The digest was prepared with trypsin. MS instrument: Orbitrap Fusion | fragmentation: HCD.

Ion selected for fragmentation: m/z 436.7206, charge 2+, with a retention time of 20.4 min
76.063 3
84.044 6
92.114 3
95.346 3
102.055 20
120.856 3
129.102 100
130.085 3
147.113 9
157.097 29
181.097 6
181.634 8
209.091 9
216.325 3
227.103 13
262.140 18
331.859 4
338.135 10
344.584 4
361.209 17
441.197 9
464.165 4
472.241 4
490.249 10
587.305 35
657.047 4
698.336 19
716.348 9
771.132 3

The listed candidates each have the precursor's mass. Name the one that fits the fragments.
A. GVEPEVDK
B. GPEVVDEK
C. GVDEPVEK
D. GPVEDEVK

Answer: A

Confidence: high
Peak assignments:
* 147.113 = y1
* 262.140 = y2
* 361.209 = y3
* 490.249 = y4
* 587.305 = y5
* 716.348 = y6
* 157.097 = b2
* 130.085 = y1-17
* 472.241 = y4-18
* 698.336 = y6-18
* 129.102 = a2
* 209.091 = internal EP-18
* 227.103 = internal EP
* 441.197 = internal PEVD
* 84.044 = immonium E-18
* 102.055 = immonium E